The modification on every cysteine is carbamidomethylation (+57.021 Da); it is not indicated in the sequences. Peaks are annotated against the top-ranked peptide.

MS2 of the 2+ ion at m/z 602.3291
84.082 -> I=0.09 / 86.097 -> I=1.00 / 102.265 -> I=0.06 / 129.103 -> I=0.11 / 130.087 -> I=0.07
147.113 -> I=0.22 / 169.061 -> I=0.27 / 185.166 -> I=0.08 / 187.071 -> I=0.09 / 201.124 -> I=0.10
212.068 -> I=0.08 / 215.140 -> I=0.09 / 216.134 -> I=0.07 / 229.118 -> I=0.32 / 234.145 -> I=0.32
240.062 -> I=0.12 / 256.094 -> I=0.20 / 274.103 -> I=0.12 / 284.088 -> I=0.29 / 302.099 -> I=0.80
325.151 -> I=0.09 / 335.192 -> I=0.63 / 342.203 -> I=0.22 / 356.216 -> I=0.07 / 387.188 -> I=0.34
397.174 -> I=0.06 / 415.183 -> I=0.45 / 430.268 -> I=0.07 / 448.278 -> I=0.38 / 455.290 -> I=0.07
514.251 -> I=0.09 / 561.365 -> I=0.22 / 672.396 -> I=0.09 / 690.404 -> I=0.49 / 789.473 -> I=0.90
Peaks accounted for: y1 +K 147.113; y2 +S 234.145; y3 +T 335.192; y4 +L 448.278; y5 +I 561.365; y6 +E 690.404; y7 +V 789.473; b2 +(fo)-TG 187.071; b3 +D 302.099; b4 +I 415.183; b5 +V 514.251; y1-H2O 129.103; y1-NH3 130.087; y2-H2O 216.134; y4-H2O 430.268; y6-H2O 672.396; b2-H2O 169.061; b3-H2O 284.088; b4-H2O 397.174; a3 274.103; a4 387.188; internal DI-CO 201.124; internal LT 215.140; internal DI 229.118; internal IVE 342.203; internal EIL 356.216; internal IVEI 455.290; K-NH3 immonium 84.082; L/I immonium 86.097
Sequence: (fo)-TGDIVEILTSK
Estimated probability: 85%
Molecular formula: C52H90N12O20
Monoisotopic mass: 1202.6394 Da
Mass error: +3.5 ppm
Intensity explained: 93%
Source protein: GTP pyrophosphokinase (relA, O54408)
Observed mass: 1202.644 Da
Order not shown by the fragments: T1-G2

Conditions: Proteolysis: trypsin. MS/MS fragmentation: HCD.